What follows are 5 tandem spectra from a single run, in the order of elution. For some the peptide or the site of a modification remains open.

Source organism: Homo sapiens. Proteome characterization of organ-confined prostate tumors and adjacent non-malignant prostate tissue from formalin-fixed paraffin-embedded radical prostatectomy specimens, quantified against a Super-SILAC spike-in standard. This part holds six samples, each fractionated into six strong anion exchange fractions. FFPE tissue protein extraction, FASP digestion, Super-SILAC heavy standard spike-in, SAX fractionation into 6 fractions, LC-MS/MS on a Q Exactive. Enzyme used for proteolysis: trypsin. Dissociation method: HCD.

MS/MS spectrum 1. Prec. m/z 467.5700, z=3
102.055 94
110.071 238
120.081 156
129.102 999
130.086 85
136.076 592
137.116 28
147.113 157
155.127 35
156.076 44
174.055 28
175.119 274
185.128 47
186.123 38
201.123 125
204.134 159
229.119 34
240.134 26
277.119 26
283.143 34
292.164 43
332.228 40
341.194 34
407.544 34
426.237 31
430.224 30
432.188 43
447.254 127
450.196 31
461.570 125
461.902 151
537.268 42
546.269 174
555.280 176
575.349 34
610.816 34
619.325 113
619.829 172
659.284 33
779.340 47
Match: YKEEFEKN[Deamidated]KGK - 90%
Molecular formula: C63H97N15O21
Protein: LIM and SH3 domain protein 1 (LASP1, Q14847)
Neutral mass: 1399.688 Da
Order taken from the database: F5-E6
Labelled peaks: 102.055 Imm-E, 120.081 Imm-F, 129.102 y1-H2O, 130.086 y1-NH3, 136.076 Imm-Y, 147.113 y1, 186.123 y2-H2O, 204.134 y2, 277.119 internal EF, 292.164 b2, 332.228 y3, 426.237 y7^2+, 430.224 y4-NH3, 447.254 y4, 461.570 prec-H2O^3+, 461.902 prec-NH3^3+, 546.269 y9-H2O^2+, 555.280 y9^2+, 575.349 y5, 610.816 y10-NH3^2+, 619.325 y10^2+, 619.829 y10^2+ iso1

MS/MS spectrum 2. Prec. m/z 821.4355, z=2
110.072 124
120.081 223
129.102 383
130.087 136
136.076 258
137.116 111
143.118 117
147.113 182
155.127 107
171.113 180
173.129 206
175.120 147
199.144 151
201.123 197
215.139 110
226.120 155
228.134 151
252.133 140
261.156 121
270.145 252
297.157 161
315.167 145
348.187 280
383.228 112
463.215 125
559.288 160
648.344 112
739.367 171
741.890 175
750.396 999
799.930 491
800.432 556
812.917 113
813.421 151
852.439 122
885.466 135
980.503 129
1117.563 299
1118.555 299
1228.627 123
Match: [Carbamyl]-VPTAIHQLYLDSNK - 99%
Molecular formula: C73H116N20O23
Protein: Prolargin (PRELP, P51888)
Neutral mass: 1640.856 Da
Order taken from the database: P2-I5, Y9-L10
Labelled peaks: 110.072 Imm-H, 129.102 y1-H2O, 130.087 y1-NH3, 136.076 Imm-Y, 147.113 y1, 252.133 internal PTA-H2O, 261.156 y2, 270.145 internal PTA, 348.187 y3, 383.228 internal PTAI, 463.215 y4, 559.288 y9^2+, 648.344 internal PTAIHQ, 739.367 y6, 741.890 y13-NH3^2+, 750.396 y13^2+, 812.917 prec-NH3^2+, 813.421 prec-NH3^2+ iso1, 852.439 y7, 980.503 y8, 1117.563 y9

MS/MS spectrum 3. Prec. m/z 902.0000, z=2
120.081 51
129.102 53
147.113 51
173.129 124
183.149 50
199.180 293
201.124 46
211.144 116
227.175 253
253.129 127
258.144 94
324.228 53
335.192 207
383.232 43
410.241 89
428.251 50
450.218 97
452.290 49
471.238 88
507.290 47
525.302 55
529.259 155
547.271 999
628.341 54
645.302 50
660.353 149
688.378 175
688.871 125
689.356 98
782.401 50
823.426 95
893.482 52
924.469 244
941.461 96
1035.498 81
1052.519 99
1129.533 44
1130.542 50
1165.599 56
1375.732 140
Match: LLSNPLLQTYLPN[Deamidated]STK - 99%
Molecular formula: C82H135N19O26
Protein: Protein HID1 (HID1, Q8IV36)
Neutral mass: 1801.985 Da
Order taken from the database: S3-N4, S14-T15
Labelled peaks: 129.102 y1-H2O, 147.113 y1, 173.129 internal LS-CO, 183.149 internal PL-CO, 199.180 a2, 201.124 internal LS, 211.144 internal PL, 227.175 b2, 324.228 internal PLL, 335.192 y3, 410.241 b4-H2O, 428.251 b4, 450.218 y4, 507.290 b5-H2O, 525.302 b5, 529.259 y5-H2O, 547.271 y5, 660.353 y6, 688.378 y12^2+, 823.426 y7, 893.482 prec-NH3^2+, 924.469 y8, 1035.498 y9-NH3, 1052.519 y9, 1165.599 y10, 1375.732 y12

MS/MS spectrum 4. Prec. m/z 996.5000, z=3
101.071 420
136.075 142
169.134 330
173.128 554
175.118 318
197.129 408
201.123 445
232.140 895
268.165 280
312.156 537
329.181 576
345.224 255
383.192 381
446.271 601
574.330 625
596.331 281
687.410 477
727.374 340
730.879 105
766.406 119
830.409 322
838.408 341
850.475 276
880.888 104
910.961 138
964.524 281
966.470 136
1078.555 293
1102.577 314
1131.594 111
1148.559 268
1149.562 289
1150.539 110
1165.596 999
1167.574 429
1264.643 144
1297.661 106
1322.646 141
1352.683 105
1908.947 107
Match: TVQPVAMGPDGLPVDASSVSNNYIQTLGR as its M+1 isotope - 80%; or TVQ[Deamidated]PVAMGPDGLPVDASSVSNNYIQTLGR - 5%
Protein: Catenin delta-1 (CTNND1, O60716)
Neutral mass: 2986.478 Da (M+1 peak)
Labelled peaks for the first candidate: 101.071 Imm-Q, 136.075 Imm-Y, 169.134 internal PV-CO, 173.128 a2, 175.118 y1, 197.129 internal PV, 201.123 b2, 232.140 y2, 268.165 internal PVA, 312.156 b3-NH3, 329.181 b3, 345.224 y3, 383.192 internal PDGL, 446.271 y4, 574.330 y5, 596.331 b6, 687.410 y6, 727.374 b7, 850.475 y7, 910.961 y17^2+, 964.524 y8, 1078.555 y9, 1148.559 b12-H2O, 1149.562 b12-NH3, 1165.596 y10, 1264.643 y11, 1908.947 b20

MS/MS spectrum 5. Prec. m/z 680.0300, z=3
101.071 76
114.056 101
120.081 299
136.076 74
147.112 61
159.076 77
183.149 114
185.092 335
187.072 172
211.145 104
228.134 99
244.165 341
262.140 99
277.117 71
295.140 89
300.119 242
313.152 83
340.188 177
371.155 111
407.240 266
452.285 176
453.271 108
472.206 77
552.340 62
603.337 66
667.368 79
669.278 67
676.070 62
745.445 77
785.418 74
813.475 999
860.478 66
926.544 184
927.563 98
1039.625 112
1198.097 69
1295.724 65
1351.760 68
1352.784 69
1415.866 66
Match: [Carbamyl]-AANATTNPSQLLPLELVDK - 90%
Molecular formula: C88H148N24O31
Protein: U6 snRNA-associated Sm-like protein LSm5 (LSM5, Q9Y4Y9)
Neutral mass: 2037.068 Da
Order taken from the database: A1-T5, T6-N7, P8-Q10, P13-L14, E15-V17
Labelled peaks: 101.071 Imm-Q, 147.112 y1, 262.140 y2, 295.140 internal TNP-H2O, 313.152 internal TNP, 340.188 internal PLE, 407.240 y7^2+, 452.285 internal QLLP, 453.271 internal LPLE, 472.206 b5, 552.340 internal PLELV, 603.337 y5, 667.368 internal PLELVD, 813.475 y7, 926.544 y8, 1039.625 y9, 1351.760 y12